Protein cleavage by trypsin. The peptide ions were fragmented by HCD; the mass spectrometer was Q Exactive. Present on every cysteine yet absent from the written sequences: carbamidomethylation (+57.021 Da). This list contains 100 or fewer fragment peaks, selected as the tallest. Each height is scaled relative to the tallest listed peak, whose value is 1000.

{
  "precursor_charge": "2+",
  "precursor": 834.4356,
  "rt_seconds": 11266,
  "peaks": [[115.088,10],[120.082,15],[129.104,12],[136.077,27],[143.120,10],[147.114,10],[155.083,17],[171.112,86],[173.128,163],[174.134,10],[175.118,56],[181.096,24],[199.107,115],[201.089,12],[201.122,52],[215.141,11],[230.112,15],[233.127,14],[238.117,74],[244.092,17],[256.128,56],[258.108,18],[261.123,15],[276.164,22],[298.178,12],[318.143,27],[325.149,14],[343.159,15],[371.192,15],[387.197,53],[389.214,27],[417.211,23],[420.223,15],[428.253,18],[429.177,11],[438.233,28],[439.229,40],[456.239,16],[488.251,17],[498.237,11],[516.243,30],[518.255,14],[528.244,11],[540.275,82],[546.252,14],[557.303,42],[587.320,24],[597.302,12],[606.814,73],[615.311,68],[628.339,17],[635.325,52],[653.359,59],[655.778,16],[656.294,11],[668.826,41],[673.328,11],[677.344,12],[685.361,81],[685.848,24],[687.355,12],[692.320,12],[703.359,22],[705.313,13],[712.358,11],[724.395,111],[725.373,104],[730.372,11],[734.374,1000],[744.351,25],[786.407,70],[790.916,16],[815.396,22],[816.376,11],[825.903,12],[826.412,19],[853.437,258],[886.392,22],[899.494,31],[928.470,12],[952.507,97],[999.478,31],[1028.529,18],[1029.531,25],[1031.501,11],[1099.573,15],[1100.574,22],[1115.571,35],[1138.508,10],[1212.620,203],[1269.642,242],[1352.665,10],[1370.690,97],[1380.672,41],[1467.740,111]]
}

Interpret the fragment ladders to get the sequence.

The precursor ion at m/z 834.4356 carries charge 2+, so its neutral mass is 1666.857 Da.

Start at 19.018 (water plus a proton) and follow the y series from the C-terminus:
y1 175.118: +156.100 = R
y2 276.164: +101.046 = T
y3 439.229: +163.065 = Y
y4 540.275: +101.046 = T
y5 653.359: +113.084 = L/I
y6 724.395: +71.036 = A
y7 853.437: +129.042 = E
y8 952.507: +99.070 = V
y9 1115.571: +163.064 = Y
y10 1212.620: +97.049 = P
y11 1269.642: +57.022 = G
y12 1370.690: +101.048 = T
y13 1467.740: +97.050 = P
Last y ion to MH+: 200.12 = possibly L/I + S, or T + V (order not shown)

b ladder (N-terminus first), start = proton (1.007):
b2 201.122: +200.115 = possibly L/I + S, or T + V (order not shown)
b3 298.178: +97.056 = P
b5 456.239: +158.061 = possibly A + S, or G + T (order not shown)

The steps fix <200.115>PTGPYVEALTYTR, where a mass stands for residues that they leave open. I and L are not distinguished.

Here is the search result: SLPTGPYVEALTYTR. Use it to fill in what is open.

200.115 = SL (calculated 200.116)
Peptide mass: 1666.857 Da (calculated).

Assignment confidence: 99%
Fragment annotation: y1 +R at 175.118; y2 +T at 276.164; y3 +Y at 439.229; y4 +T at 540.275; y5 +L at 653.359; y6 +A at 724.395; y7 +E at 853.437; y8 +V at 952.507; y9 +Y at 1115.571; y10 +P at 1212.620; y10++ at 606.814; y11 +G at 1269.642; y11++ at 635.325; y12 +T at 1370.690; y12++ at 685.848; y13 +P at 1467.740; y13++ at 734.374; y14++ +L at 790.916; b2 +SL at 201.122; b3 +P at 298.178; b5 +TG at 456.239; y13-H2O++ at 725.373; b5-H2O at 438.233; a2 at 173.128; int(PT-CO) at 171.112; int(PT-H2O) at 181.096; int(PT) at 199.107; int(PY-CO) at 233.127; int(PTG-H2O) at 238.117; int(PTG) at 256.128; int(PY) at 261.123; int(GPY) at 318.143; int(GPYV) at 417.211; int(PTGPY) at 516.243; int(PTGPYV) at 615.311; imm Y at 136.077; a2 M+1 at 174.134